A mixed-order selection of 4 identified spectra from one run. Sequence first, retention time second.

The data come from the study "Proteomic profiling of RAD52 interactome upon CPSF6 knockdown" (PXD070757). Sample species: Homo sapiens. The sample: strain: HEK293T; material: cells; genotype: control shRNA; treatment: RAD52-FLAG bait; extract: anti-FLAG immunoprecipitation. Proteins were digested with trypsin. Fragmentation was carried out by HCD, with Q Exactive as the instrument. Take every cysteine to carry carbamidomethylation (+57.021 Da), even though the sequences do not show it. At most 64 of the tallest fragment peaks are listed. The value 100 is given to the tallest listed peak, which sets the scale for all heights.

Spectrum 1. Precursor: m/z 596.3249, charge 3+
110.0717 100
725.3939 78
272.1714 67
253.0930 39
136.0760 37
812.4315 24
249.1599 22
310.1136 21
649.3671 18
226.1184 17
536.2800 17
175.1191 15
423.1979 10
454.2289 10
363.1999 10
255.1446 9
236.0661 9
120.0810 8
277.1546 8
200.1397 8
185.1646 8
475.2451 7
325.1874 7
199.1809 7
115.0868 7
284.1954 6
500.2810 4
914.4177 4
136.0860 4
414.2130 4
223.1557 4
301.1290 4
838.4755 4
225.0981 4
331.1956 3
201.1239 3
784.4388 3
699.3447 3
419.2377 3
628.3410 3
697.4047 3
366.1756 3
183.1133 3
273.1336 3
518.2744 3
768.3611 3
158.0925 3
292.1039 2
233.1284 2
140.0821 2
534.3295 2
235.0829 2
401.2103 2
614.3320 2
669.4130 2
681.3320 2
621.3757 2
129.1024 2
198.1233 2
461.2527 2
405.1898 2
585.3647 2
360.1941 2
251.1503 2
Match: DHGLLIYHIPQVEPR
Confidence: almost certain
Ions assigned:
110.0717 → immonium H
136.0760 → immonium Y
158.0925 → y(1)-NH3
175.1191 → y(1)
198.1233 → int(PQ-CO)
223.1557 → int(HI-CO)
225.0981 → a(2)
226.1184 → int(PQ)
235.0829 → b(2)-H2O
249.1599 → int(IY-CO)
251.1503 → int(HI)
253.0930 → b(2)
255.1446 → y(2)-NH3
272.1714 → y(2)
273.1336 → int(YH-CO)
277.1546 → int(IY)
284.1954 → int(GLL)
292.1039 → b(3)-H2O
301.1290 → int(YH)
310.1136 → b(3)
325.1874 → b(6)^2
363.1999 → y(6)^2
401.2103 → y(3)
405.1898 → b(4)-H2O
414.2130 → int(IYH)
423.1979 → b(4)
454.2289 → int(PQVE)
475.2451 → b(8)^2
500.2810 → y(4)
518.2744 → b(5)-H2O
536.2800 → b(5)
628.3410 → y(5)
649.3671 → b(6)
725.3939 → y(6)
784.4388 → a(7)
812.4315 → b(7)
838.4755 → y(7)
Recorded at 53.8 min

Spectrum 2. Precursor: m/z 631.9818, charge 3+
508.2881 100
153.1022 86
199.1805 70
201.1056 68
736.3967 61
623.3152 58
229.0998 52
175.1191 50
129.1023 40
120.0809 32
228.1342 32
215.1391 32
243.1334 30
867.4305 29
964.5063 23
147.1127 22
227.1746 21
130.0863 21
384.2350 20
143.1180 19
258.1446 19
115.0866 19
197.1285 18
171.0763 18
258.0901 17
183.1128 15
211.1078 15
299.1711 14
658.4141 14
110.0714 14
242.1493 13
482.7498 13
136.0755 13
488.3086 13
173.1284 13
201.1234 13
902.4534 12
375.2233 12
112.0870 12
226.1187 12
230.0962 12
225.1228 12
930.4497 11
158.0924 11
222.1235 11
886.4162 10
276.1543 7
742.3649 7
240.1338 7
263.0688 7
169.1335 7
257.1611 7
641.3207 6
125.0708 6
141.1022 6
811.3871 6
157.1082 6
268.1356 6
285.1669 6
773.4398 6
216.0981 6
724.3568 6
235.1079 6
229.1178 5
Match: VQRPCTSTPMIDSFVR
Confidence: almost certain
Ions assigned:
112.0870 → immonium R-NH3
120.0809 → immonium F
157.1082 → y(1)-H2O
158.0924 → y(1)-NH3
175.1191 → y(1)
211.1078 → b(2)-NH3
228.1342 → b(2)
257.1611 → y(2)-NH3
384.2350 → b(3)
482.7498 → y(8)^2
508.2881 → y(4)
623.3152 → y(5)
641.3207 → b(5)
724.3568 → b(6)-H2O
736.3967 → y(6)
742.3649 → b(6)
811.3871 → b(7)-H2O
867.4305 → y(7)
902.4534 → a(8)
930.4497 → b(8)
Recorded at 46.4 min

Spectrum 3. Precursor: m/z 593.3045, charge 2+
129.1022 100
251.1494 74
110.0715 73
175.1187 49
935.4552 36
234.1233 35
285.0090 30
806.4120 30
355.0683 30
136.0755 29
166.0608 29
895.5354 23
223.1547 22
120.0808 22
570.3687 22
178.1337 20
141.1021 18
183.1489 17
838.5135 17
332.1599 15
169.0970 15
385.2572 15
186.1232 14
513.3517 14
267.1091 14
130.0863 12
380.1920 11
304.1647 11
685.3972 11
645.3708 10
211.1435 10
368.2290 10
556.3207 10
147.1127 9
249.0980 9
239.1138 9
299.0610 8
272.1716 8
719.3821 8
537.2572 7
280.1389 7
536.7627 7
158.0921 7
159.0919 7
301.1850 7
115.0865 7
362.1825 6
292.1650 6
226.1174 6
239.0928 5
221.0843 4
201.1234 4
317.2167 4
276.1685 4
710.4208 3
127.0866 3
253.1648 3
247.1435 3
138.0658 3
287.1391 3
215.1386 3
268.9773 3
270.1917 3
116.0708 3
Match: LHESYGNPLR
Confidence: almost certain
Ions assigned:
110.0715 → immonium H
136.0755 → immonium Y
158.0921 → y(1)-NH3
175.1187 → y(1)
223.1547 → a(2)
251.1494 → b(2)
270.1917 → y(2)-H2O
362.1825 → b(3)-H2O
368.2290 → y(3)-NH3
380.1920 → b(3)
385.2572 → y(3)
536.7627 → y(9)^2
556.3207 → y(5)
719.3821 → y(6)
806.4120 → y(7)
935.4552 → y(8)
Recorded at 20.8 min

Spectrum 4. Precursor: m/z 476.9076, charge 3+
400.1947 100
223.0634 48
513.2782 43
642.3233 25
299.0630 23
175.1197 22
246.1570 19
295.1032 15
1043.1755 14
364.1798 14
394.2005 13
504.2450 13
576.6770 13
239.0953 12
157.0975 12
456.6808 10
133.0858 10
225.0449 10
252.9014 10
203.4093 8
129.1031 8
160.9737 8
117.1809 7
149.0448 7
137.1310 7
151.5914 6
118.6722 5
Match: RQDLEPSVEEAR
Confidence: almost certain
Ions assigned:
175.1197 → y(1)
246.1570 → y(2)
394.2005 → y(7)^2
400.1947 → b(3)
504.2450 → y(4)
513.2782 → b(4)
642.3233 → b(5)
Recorded at 95.3 min